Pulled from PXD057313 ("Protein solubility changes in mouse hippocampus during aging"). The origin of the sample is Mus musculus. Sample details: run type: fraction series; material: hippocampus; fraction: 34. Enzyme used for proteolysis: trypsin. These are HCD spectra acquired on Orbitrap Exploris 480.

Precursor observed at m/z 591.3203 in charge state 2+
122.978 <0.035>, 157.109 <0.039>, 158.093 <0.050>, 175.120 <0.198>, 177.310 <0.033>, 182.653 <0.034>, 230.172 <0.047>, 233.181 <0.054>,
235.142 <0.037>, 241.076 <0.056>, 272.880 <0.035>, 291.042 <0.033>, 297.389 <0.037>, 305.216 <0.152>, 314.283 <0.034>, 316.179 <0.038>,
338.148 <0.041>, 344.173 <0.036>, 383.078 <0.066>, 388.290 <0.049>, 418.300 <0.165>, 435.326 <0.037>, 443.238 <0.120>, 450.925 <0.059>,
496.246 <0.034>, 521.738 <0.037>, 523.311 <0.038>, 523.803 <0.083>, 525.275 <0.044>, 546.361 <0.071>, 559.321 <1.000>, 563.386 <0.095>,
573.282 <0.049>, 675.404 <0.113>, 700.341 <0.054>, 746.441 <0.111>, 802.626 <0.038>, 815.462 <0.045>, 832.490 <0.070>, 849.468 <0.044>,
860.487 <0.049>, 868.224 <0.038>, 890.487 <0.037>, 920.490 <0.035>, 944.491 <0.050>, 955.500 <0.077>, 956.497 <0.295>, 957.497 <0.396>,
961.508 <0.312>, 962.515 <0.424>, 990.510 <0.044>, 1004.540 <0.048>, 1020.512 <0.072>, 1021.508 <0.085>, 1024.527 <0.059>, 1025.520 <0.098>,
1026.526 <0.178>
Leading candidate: (tmtpro)-LQEANM(ox)R
Est. probability: 0.90
Modified residues: a TMTpro tag on the N-terminus and oxidation on M6
Chemical formula: C42[13C]7H85N13[15N]2O16S
Calculated monoisotopic mass: 1180.6195 Da
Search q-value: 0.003
From protein: Rab GTPase-activating protein 1 (Rabgap1, A2AWA9)
Residues the ladder does not order: none
Peak annotations: [(559.32, "prec-CH4SO++"), (175.12, "y1+"), (418.30, "b1+"), (305.22, "cleaved tag"), (443.24, "y4-CH4SO+"), (675.40, "b3+"), (746.44, "b4+"), (546.36, "b2+"), (832.49, "a5+"), (700.34, "y6-CH4SO+"), (158.09, "y1-NH3+"), (860.49, "b5+"), (157.11, "y1-H2O+")]